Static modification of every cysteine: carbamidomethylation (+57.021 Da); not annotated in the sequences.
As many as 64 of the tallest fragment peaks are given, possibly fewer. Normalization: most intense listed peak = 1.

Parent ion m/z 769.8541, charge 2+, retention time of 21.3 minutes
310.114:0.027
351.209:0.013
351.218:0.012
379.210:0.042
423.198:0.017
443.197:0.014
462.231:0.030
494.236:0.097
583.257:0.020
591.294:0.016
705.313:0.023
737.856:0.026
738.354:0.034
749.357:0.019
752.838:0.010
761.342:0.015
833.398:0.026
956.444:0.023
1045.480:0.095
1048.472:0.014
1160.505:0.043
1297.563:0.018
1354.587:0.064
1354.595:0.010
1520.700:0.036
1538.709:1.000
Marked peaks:
y4: 462.231
y7: 833.398
y9: 1045.480
y10: 1160.505
y11: 1297.563
y12: 1354.587
b4: 379.210
b5: 494.236
b6: 591.294
parent-NH3^2: 761.342
parent: 1538.709
int(GHD): 310.114
int(IGHD): 423.198
Top hit: AIGHDPDEEIEASR (99%)
Modified residues: none | Calculated mass: 1537.7009 Da | Precursor mass error: -4.7 ppm | Explained intensity: 85% | Bonds covered: 7 of 13 | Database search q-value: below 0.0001 | Source protein: Sec-independent protein translocase protein TatC (tatC, A0A0H3CB23) | Location: 4-17 | Organism: Caulobacter vibrioides | Neutral mass: 1537.694 Da

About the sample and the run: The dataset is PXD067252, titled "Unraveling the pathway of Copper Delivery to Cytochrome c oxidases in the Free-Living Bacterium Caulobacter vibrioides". Sample origin: Caulobacter vibrioides NA1000. Recorded for this sample: strain: NA1000; material: whole cells. Peptides were generated by digestion with trypsin. Source instrument: timsTOF Pro.